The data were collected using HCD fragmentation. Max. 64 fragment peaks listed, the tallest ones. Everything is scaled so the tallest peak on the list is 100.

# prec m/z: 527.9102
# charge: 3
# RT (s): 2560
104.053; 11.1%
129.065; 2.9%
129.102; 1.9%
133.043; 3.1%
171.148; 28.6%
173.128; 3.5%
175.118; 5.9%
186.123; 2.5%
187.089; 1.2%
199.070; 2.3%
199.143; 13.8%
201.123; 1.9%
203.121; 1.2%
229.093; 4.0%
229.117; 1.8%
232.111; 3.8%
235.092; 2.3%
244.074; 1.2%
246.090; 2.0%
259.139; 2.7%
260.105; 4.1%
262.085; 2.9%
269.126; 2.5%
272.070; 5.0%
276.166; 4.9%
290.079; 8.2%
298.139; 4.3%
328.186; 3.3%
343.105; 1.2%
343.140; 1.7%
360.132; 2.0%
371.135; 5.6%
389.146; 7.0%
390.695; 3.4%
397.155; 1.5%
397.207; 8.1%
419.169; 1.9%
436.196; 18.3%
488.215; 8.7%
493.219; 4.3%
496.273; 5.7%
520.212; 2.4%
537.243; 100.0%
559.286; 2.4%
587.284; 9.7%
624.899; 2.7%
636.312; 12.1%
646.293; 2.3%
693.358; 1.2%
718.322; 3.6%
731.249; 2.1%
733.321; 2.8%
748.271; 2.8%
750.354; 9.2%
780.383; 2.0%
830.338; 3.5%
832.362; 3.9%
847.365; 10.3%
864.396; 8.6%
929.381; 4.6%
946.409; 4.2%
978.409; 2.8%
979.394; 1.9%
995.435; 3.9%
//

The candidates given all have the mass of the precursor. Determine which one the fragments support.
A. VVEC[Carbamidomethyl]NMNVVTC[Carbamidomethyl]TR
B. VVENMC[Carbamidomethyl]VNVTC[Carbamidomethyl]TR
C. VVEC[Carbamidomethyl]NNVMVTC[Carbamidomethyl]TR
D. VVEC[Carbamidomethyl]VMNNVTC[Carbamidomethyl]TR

D: VVEC[Carbamidomethyl]VMNNVTC[Carbamidomethyl]TR. Matched b and y ions by option: 10 for A, 11 for B, 10 for C and 16 for D.

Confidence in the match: 99%
Assigned peaks: 537.243 y4; 171.148 a2; 436.196 y3; 199.143 b2; 636.312 y5; 104.053 immonium M; 847.365 y7-NH3; 587.284 b5; 750.354 y6; 488.215 b4; 864.396 y7; 290.079 internal EC[Carbamidomethyl]; 389.146 internal VEC[Carbamidomethyl]; 175.118 y1; 371.135 internal VEC[Carbamidomethyl]-H2O; 272.070 internal EC[Carbamidomethyl]-H2O; 276.166 y2; 929.381 b8-NH3; 946.409 b8; 260.105 internal C[Carbamidomethyl]V; 229.093 internal NN; 995.435 y8; 832.362 b7; 232.111 internal C[Carbamidomethyl]V-CO; 718.322 b6; 173.128 internal VT-CO; 328.186 b3; 133.043 immonium C(cam); 262.085 internal TC[Carbamidomethyl]; 733.321 y6-NH3; 978.409 y8-NH3; 259.139 y2-NH3; 269.126 y4(2+); 520.212 y4-NH3; 559.286 a5; 246.090 internal MN; 360.132 internal MNN; 419.169 y3-NH3; 201.123 internal VT; 229.117 internal VE; 244.074 internal TC[Carbamidomethyl]-H2O